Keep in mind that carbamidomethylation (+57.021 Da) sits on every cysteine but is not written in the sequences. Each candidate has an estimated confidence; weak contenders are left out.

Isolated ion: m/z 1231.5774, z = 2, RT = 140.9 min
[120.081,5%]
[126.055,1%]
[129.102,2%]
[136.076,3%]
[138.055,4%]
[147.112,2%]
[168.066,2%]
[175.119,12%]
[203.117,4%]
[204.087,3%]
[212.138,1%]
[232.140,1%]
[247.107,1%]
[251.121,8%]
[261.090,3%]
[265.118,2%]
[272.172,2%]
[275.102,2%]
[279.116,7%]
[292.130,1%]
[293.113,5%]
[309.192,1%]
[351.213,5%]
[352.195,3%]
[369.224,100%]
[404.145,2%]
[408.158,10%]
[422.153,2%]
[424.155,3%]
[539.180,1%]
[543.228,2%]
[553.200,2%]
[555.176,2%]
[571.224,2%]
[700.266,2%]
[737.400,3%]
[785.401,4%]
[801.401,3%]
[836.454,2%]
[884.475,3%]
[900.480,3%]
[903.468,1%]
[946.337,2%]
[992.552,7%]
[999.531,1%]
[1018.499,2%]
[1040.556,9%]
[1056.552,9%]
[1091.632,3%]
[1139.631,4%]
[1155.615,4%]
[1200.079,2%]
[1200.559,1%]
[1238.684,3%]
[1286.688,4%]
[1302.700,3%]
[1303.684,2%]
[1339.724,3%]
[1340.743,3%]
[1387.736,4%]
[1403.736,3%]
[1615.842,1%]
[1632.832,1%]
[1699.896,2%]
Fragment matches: y1 +R at 175.119, y2 +P at 272.172, y3 +P at 369.224, y7 at 785.401, y8 +V at 884.475, y10 +GV at 1040.556, y11 +V at 1139.631, y12 +F at 1286.688, y13 +T at 1387.736, y15 +DL at 1615.842, b2 +FM at 279.116, b3 +E at 408.158, b4 +Y at 571.224, b5 +E at 700.266, y3-18 at 351.213, y3-17 at 352.195, a2 at 251.121, a4 at 543.228, internal ME at 261.090, internal EY-28 at 265.118, internal EY-18 at 275.102, internal EY at 293.113, internal EYE-18 at 404.145, internal EYE at 422.153, internal MEY at 424.155, internal MEYE at 553.200, internal YEM(+15.99)D at 555.176, F immonium at 120.081, Y immonium at 136.076
Putative IDs:
  FMEYEM(+15.99)DLTFVGVVGMLDPPR [0.85]
  FMEYEMDLTFVGVVGM(+15.99)LDPPR [0.15]
Too few site-determining ions to place the modification firmly.
Molecular formula: C111H168N24O33S3 | Explained intensity: 70% | Protein: Sarcoplasmic/endoplasmic reticulum calcium ATPase 1 (Atp2a1, Q8R429) | Protein positions: 584-604 | Protein's organism: Mus musculus

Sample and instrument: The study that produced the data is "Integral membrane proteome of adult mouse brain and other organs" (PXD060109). Organism(s): Mus musculus. Digestion enzyme: trypsin.